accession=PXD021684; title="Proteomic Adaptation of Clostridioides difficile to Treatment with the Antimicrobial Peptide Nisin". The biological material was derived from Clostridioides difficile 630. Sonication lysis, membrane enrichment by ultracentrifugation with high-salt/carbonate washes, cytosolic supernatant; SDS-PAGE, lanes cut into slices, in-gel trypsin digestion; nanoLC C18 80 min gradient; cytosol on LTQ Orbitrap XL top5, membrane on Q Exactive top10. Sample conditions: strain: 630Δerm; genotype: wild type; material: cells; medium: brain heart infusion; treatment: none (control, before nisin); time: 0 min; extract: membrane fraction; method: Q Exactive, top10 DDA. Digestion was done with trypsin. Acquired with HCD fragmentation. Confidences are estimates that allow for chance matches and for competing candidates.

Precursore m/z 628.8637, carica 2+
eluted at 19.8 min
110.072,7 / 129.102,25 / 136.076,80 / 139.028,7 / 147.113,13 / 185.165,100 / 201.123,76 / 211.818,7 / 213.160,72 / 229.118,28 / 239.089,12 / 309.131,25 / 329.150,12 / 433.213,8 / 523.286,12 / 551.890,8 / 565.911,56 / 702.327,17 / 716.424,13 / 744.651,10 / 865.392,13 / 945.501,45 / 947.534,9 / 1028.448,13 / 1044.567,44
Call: LVVNDINKVDK (confidence 90%)
Molecular formula: C55H97N15O18 | Monoisotopic mass: 1255.7136 Da | Mass error: -0.6 ppm | Intensity explained: 60% | Organism: Clostridioides difficile | Observed mass: 1255.713 Da | Stretches of unproven order: L1-V2, N4-D5, I6-D10
Labelled peaks:
110.072,7 [?] / 129.102,25 [y1-H2O] / 136.076,80 [?] / 139.028,7 [?] / 147.113,13 [y1] / 185.165,100 [a2] / 201.123,76 [int(DI-CO)] / 211.818,7 [?] / 213.160,72 [b2] / 229.118,28 [int(DI)] / 239.089,12 [?] / 309.131,25 [?] / 329.150,12 [?] / 433.213,8 [?] / 523.286,12 [b5-H2O] / 551.890,8 [?] / 565.911,56 [?] / 702.327,17 [?] / 716.424,13 [y6] / 744.651,10 [?] / 865.392,13 [?] / 945.501,45 [y8] / 947.534,9 [?] / 1028.448,13 [?] / 1044.567,44 [y9]